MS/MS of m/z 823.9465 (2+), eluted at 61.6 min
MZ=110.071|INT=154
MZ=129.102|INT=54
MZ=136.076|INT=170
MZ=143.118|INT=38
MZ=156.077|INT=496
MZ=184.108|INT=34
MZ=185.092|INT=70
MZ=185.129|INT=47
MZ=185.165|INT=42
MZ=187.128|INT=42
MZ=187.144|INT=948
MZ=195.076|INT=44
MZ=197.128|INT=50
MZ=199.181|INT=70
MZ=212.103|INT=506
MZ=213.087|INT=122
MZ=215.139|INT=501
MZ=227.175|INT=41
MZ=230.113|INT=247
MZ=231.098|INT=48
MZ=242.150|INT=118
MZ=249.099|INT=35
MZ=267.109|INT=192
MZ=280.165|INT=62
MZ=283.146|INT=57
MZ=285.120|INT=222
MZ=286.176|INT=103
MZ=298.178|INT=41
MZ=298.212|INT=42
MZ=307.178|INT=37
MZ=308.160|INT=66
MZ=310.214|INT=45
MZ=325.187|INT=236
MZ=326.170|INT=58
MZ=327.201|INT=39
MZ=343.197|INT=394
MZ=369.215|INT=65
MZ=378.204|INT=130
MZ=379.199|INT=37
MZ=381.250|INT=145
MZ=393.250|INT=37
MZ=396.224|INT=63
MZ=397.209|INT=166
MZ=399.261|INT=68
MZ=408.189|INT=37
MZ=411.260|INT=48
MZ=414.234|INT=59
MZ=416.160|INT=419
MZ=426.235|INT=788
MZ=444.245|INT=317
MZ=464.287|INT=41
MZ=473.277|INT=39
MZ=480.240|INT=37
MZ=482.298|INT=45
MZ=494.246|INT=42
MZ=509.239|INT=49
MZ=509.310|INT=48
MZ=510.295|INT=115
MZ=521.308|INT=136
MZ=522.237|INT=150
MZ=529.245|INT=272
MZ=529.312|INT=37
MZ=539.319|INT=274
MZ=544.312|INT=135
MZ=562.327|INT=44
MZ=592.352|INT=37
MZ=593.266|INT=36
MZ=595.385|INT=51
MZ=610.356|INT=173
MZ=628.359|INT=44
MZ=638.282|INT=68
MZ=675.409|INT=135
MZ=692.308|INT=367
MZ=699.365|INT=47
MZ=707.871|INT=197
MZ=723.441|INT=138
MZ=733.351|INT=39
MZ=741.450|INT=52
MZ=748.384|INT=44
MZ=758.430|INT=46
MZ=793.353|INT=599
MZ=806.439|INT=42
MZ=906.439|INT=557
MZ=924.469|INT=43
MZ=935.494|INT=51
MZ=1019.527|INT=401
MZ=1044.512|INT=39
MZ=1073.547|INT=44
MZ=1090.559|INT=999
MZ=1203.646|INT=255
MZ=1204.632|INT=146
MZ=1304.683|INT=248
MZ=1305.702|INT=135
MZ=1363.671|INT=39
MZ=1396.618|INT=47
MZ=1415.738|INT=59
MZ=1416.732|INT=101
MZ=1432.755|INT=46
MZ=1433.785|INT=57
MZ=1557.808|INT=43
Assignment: TIQTIALITYLMEH
Match probability: 99%
Alternative assignments: none found
Mods: none
Formula: C75H123N17O22S
Theoretical neutral mass: 1645.8749 Da
Error: +2.1 ppm
Explained intensity: 75%
Observed mass: 1645.878 Da
Assignments: 1090.559 y9 | 187.144 a2 | 426.235 b4-H2O | 793.353 y6 | 906.439 y7 | 212.103 int QT-H2O | 215.139 b2 | 156.077 y1 | 416.160 y3 | 1019.527 y8 | 343.197 b3 | 692.308 y5 | 444.245 b4 | 539.319 b5-H2O | 529.245 y4 | 1203.646 y10 | 1304.683 y11 | 230.113 int QT | 325.187 b3-H2O | 285.120 y2 | 707.871 y12-H2O++ | 267.109 y2-H2O | 610.356 b6-H2O | 136.076 immonium Y | 110.071 immonium H | 723.441 b7-H2O | 378.204 int ITY | 242.150 int IQ | 286.176 int TIA | 199.181 int LI-CO | 399.261 int TIAL | 414.234 int QTIA | 326.170 b3-NH3 | 741.450 b7 | 197.128 b2-H2O | 509.239 int TYLM | 185.129 int IA | 1432.755 y12 | 298.212 int IAL | 227.175 int LI

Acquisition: Taxonomy: Homo sapiens. Fragmentation type: HCD.